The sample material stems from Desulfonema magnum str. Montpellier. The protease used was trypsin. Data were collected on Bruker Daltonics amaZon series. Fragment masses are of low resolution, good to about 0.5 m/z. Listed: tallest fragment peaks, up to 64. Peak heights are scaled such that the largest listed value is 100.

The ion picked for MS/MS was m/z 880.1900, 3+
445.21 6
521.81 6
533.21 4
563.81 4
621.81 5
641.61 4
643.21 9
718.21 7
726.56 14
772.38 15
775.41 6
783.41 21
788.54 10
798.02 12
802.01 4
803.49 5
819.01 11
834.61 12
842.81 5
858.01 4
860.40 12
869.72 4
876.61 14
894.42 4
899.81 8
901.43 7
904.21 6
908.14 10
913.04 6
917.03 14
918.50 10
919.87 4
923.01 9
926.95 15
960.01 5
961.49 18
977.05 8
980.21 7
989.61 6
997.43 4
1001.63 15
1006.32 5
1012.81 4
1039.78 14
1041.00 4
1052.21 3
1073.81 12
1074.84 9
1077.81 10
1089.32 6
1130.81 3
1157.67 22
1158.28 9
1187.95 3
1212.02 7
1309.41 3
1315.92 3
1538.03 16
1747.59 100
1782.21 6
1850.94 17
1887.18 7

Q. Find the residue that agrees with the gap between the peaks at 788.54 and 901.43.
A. gap=112.89; residue=leucine or isoleucine (L/I); residue mass=113.08

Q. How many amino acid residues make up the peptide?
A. Its length is 25 residues.

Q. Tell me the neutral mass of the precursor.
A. Evaluating 3 × (m/z − 1.00728) gives 2637.548 Da.

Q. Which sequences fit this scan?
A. NPLHVLESAILGAHIATIPFNVLAK (prob. 99%)

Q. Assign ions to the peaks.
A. 445.21 -> b4-NH3, 726.56 -> y14++ or y21+++, 772.38 -> y22+++, 783.41 -> b15++ or y15++, 788.54 -> y7, 803.49 -> b7, 819.01 -> b16++, 860.40 -> b17-H2O++, 869.72 -> b17++, 901.43 -> y8, 917.03 -> b18-H2O++, 918.50 -> y18++, 961.49 -> b9, 1073.81 -> y10, 1074.84 -> y10 iso1, 1089.32 -> y21++, 1157.67 -> y22++, 1187.95 -> b11, 1315.92 -> b13, 1850.94 -> b18